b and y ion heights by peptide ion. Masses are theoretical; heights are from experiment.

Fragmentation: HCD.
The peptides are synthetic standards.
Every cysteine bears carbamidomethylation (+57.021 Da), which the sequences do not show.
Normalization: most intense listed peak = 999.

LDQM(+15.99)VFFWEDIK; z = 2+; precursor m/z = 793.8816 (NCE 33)
147.113 <496> "y(1)"
229.118 <302> "b(2)"
260.197 <674> "y(2)"
357.177 <486> "b(3)"
375.224 <376> "y(3)"
504.212 <312> "b(4)"
504.266 <305> "y(4)"
603.281 <75> "b(5)"
690.346 <618> "y(5)"
837.414 <688> "y(6)"
984.483 <999> "y(7)"
1083.551 <476> "y(8)"
1230.586 <178> "y(9)"
1473.672 <54> "y(11)"

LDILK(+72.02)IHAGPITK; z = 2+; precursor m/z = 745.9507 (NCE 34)
147.113 <369> "y(1)"
229.118 <560> "b(2)"
248.160 <600> "y(2)"
342.202 <755> "b(3)"
361.245 <23> "y(3)"
362.211 <27> "y(7)²⁺"
418.753 <27> "y(8)²⁺"
455.286 <197> "b(4)"
458.297 <206> "y(4)"
515.319 <614> "y(5)"
518.811 <175> "y(9)²⁺"
575.353 <236> "y(10)²⁺"
586.356 <583> "y(6)"
631.895 <141> "y(11)²⁺"
655.403 <243> "b(5)"
689.409 <78> "y(12)²⁺"
723.415 <999> "y(7)"
768.487 <66> "b(6)"
836.499 <831> "y(8)"
905.545 <131> "b(7)"
976.583 <189> "b(8)"
1033.604 <118> "b(9)"
1036.615 <691> "y(9)"
1130.657 <37> "b(10)"
1149.699 <478> "y(10)"
1243.741 <66> "b(11)"
1262.783 <110> "y(11)"
1377.810 <38> "y(12)"

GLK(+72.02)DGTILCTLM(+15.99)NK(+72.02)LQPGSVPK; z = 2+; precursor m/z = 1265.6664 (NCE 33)
147.113 <165> "y(1)"
171.113 <66> "b(2)"
244.166 <768> "y(2)"
343.234 <60> "y(3)"
371.229 <172> "b(3)"
486.256 <57> "b(4)"
487.287 <62> "y(5)"
584.340 <999> "y(6)"
644.325 <78> "b(6)"
712.399 <139> "y(7)"
825.483 <132> "y(8)"

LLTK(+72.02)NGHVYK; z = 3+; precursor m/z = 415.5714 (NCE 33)
147.113 <802> "y(1)"
227.175 <173> "b(2)"
273.655 <38> "y(4)²⁺"
302.166 <348> "y(5)²⁺"
310.176 <945> "y(2)"
359.188 <33> "y(6)²⁺"
409.245 <298> "y(3)"
459.246 <217> "y(7)²⁺"
509.769 <304> "y(8)²⁺"
546.303 <209> "y(4)"
603.325 <380> "y(5)"
717.368 <999> "y(6)"
917.484 <383> "y(7)"
1018.532 <172> "y(8)"

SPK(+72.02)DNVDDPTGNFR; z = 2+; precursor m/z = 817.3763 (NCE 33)
175.119 <176> "y(1)"
185.092 <52> "b(2)"
322.187 <46> "y(2)"
385.208 <283> "b(3)"
436.230 <17> "y(3)"
493.252 <72> "y(4)"
500.235 <124> "b(4)"
594.299 <30> "y(5)"
614.278 <60> "b(5)"
691.352 <999> "y(6)"
713.346 <39> "b(6)"
725.334 <17> "y(12)²⁺"
773.860 <107> "y(13)²⁺"
806.379 <166> "y(7)"
921.406 <262> "y(8)"
943.400 <29> "b(8)"
1020.474 <99> "y(9)"
1134.517 <216> "y(10)"
1249.544 <270> "y(11)"
1449.661 <95> "y(12)"

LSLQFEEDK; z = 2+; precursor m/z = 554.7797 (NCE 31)
147.113 <463> "y(1)"
201.123 <933> "b(2)"
262.140 <325> "y(2)"
314.207 <58> "b(3)"
391.182 <362> "y(3)"
398.180 <101> "y(6)²⁺"
442.266 <166> "b(4)"
454.722 <60> "y(7)²⁺"
498.238 <56> "y(8)²⁺"
520.225 <334> "y(4)"
667.293 <912> "y(5)"
718.377 <11> "b(6)"
795.352 <557> "y(6)"
847.420 <5> "b(7)"
908.436 <647> "y(7)"
995.468 <999> "y(8)"

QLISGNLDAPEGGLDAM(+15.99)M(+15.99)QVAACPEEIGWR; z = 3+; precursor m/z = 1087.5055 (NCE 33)
175.119 <315> "y(1)"
242.150 <114> "b(2)"
355.234 <131> "b(3)"
418.220 <259> "y(3)"
531.304 <186> "y(4)"
660.346 <197> "y(5)"
726.414 <90> "b(7)"
841.441 <79> "b(8)"
886.442 <999> "y(7)"
912.479 <340> "b(9)"

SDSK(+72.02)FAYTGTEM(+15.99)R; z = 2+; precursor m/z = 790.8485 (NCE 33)
175.119 <999> "y(1)"
203.066 <105> "b(2)"
290.098 <54> "b(3)"
322.154 <99> "y(2)"
490.214 <142> "b(4)"
552.245 <66> "y(4)"
609.266 <254> "y(5)"
637.283 <39> "b(5)"
710.314 <411> "y(6)"
873.377 <547> "y(7)"
944.414 <606> "y(8)"
1091.483 <600> "y(9)"
1291.599 <47> "y(10)"

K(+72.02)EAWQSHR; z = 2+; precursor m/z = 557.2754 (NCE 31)
175.119 <596> "y(1)"
264.138 <24> "y(4)²⁺"
294.145 <36> "b(4)²⁺"
330.166 <436> "b(2)"
358.174 <4> "b(5)²⁺"
392.696 <8> "y(6)²⁺"
399.210 <171> "y(3)"
401.203 <487> "b(3)"
457.217 <107> "y(7)²⁺"
527.268 <370> "y(4)"
587.282 <70> "b(4)"
713.348 <385> "y(5)"
715.341 <28> "b(5)"
784.385 <999> "y(6)"
802.373 <11> "b(6)"
913.427 <484> "y(7)"
939.432 <25> "b(7)"